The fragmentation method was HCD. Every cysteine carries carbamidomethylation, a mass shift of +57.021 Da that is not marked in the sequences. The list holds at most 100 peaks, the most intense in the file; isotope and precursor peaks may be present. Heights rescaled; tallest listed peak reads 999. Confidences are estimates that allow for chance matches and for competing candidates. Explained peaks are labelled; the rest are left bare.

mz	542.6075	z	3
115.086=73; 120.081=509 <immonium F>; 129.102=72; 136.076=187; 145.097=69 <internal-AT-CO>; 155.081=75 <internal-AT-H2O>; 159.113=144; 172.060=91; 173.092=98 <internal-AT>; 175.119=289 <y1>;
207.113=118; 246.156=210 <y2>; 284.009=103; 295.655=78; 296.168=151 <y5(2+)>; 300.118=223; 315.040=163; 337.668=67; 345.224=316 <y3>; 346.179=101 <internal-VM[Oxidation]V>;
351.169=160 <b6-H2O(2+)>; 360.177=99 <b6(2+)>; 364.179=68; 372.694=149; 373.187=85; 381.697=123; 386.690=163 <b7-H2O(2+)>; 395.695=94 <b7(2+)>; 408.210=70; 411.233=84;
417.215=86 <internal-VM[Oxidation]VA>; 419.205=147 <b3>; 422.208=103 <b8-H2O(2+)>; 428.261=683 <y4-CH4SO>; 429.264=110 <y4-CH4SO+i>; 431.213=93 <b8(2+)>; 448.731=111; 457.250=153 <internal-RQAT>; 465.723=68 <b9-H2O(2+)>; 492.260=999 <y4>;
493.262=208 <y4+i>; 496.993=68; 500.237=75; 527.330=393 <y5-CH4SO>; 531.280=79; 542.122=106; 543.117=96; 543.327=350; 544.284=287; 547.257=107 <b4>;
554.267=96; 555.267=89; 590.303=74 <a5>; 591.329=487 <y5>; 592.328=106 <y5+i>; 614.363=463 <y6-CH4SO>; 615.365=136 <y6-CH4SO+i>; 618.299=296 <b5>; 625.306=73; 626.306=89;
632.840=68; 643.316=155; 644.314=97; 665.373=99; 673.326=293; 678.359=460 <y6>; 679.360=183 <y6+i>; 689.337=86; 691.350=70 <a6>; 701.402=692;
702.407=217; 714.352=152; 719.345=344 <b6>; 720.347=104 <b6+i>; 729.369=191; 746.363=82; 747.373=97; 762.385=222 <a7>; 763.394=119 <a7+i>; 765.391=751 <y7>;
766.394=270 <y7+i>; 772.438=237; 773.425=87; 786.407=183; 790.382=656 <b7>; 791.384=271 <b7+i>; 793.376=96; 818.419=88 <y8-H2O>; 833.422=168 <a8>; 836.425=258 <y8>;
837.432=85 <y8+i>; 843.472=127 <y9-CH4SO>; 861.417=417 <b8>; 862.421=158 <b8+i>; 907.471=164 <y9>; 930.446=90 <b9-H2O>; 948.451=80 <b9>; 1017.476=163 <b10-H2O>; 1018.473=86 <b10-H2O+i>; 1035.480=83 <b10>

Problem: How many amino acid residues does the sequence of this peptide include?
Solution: 15 residues.

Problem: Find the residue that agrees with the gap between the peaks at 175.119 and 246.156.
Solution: The step is 71.037; alanine (A) has residue mass 71.037 and matches it.

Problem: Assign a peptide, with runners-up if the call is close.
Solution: DFRQATAASSVM[Oxidation]VAR (99%)

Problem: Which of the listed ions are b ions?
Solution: b3, b4, b5, b6, b7, b8, b9 and b10.

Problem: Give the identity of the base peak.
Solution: m/z 492.260 is y4: the last 4 residues (MVAR), charge 1+.

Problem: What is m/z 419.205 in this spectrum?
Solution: For m/z 419.205, the assignment is b3: the first 3 residues (DFR), charge 1+.